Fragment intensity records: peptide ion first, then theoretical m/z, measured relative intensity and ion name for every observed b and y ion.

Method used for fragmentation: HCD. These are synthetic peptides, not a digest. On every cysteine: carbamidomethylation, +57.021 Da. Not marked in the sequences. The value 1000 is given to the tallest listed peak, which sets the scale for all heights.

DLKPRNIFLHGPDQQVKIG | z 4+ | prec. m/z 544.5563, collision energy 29
189.123		438 = y2+
229.118		125 = b2+
317.218		188 = y3+
412.240		62 = b10+++
416.287		62 = y4+
431.247		125 = b11+++
442.745		125 = y8++
463.598		62 = b12+++
471.256		250 = y9++
492.785		62 = b8++
501.940		250 = b13+++
544.627		875 = b14+++
549.327		125 = b9++
587.313		438 = b15+++
607.004		1000 = y16+++
617.856		250 = b10++
620.336		125 = b16+++
646.367		188 = b11++
649.702		562 = y17+++
663.034		62 = b17+++
672.404		125 = y6+
752.407		188 = b13++
816.436		312 = b14++
880.466		500 = b15++
884.484		62 = y8+
930.000		312 = b16++
941.505		62 = y9+

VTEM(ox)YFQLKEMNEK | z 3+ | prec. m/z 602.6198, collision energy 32
147.113		460 = y1+
201.123		860 = b2+
276.155		120 = y2+
330.166		90 = b3+
389.692		60 = y6++
390.198		290 = y3+
446.234		70 = y7++
477.201		50 = b4+
510.263		120 = y8++
521.239		240 = y4+
583.797		380 = y9++
650.281		410 = y5+
665.329		620 = y10++
738.847		1000 = y11++
778.376		390 = y6+
803.368		750 = y12++
853.892		900 = y13++
891.460		350 = y7+
1019.519		270 = y8+
1166.587		230 = y9+
1329.651		150 = y10+
1476.686		30 = y11+

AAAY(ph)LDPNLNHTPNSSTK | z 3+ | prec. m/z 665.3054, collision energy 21
143.081		195 = b2+
214.119		122 = b3+
457.148		195 = b4+
570.232		73 = b5+
633.320		73 = y6+
655.328		1000 = y12++
681.298		24 = b12++
685.259		268 = b6+
712.842		366 = y13++
734.368		24 = y7+
769.384		439 = y14++
890.899		415 = y15++
926.417		634 = y16++

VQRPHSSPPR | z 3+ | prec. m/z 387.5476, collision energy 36
175.119		1000 = y1+
185.116		70 = y3++
228.134		90 = b2+
272.172		380 = y2+
309.677		70 = b5++
340.677		190 = y6++
353.193		70 = b6++
369.224		600 = y3+
384.235		100 = b3+
389.204		90 = y7++
456.257		440 = y4+
467.254		330 = y8++
531.284		750 = y9++
543.289		720 = y5+
618.347		110 = b5+
680.347		210 = y6+
777.400		580 = y7+

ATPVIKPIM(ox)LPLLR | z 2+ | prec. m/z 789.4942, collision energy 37
173.092		62 = b2+
175.119		167 = y1+
270.145		146 = b3+
288.203		21 = y2+
369.213		292 = b4+
482.297		42 = b5+
484.802		146 = y8++
498.340		146 = y4+
548.849		125 = y9++
605.391		21 = y10++
611.424		83 = y5+
703.452		125 = y12++
758.459		62 = y6+
871.543		62 = y7+
968.596		1000 = y8+
1096.691		271 = y9+
1209.775		167 = y10+
1308.844		21 = y11+
1405.896		42 = y12+

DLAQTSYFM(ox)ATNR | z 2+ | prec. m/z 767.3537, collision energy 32
175.119		80 = y1+
229.118		1000 = b2+
289.162		120 = y2+
300.155		320 = b3+
378.179		20 = y6++
390.210		140 = y3+
428.214		60 = b4+
459.711		20 = y7++
461.247		260 = y4+
529.262		60 = b5+
553.750		10 = y9++
608.282		240 = y5+
617.780		20 = y10++
755.350		420 = y6+
918.414		300 = y7+
1005.446		520 = y8+
1106.494		590 = y9+
1234.552		140 = y10+
1305.589		70 = y11+

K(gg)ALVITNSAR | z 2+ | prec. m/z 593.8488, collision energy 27
175.119		20 = y1+
246.156		10 = y2+
314.182		270 = b2+
333.188		40 = y3+
427.266		420 = b3+
447.231		50 = y4+
526.335		290 = b4+
548.279		320 = y5+
639.419		140 = b5+
661.363		700 = y6+
740.466		20 = b6+
760.431		660 = y7+
854.509		10 = b7+
873.515		1000 = y8+
944.552		280 = y9+

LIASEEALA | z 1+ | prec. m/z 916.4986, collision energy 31
203.139		92 = y2+
227.175		566 = b2+
298.213		421 = b3+
385.245		132 = b4+
514.287		132 = b5+
643.330		460 = b6+
714.367		1000 = b7+
827.451		132 = b8+

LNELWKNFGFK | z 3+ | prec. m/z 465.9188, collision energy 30
147.113		430 = y1+
249.639		30 = y4++
294.181		190 = y2+
351.203		790 = y3+
370.708		40 = y6++
463.748		130 = y7++
498.271		660 = y4+
520.290		240 = y8++
584.811		130 = y9++
612.314		1000 = y5+
641.833		110 = y10++
740.409		140 = y6+
784.435		70 = b6+
926.488		100 = y7+
1039.572		60 = y8+

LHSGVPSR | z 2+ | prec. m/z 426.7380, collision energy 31
175.119		60 = y1+
251.150		440 = b2+
338.182		40 = b3+
359.204		130 = y3+
370.196		340 = y7++
515.294		230 = y5+
602.326		1000 = y6+
739.385		40 = y7+

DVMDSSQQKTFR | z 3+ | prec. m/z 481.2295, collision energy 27
175.119		30 = y1+
215.103		140 = b2+
423.235		50 = y3+
447.743		50 = y7++
491.259		240 = y8++
548.773		390 = y9++
551.330		40 = y4+
614.293		1000 = y10++
679.389		50 = y5+
807.447		20 = y6+
894.479		20 = y7+
981.511		40 = y8+
1096.538		20 = y9+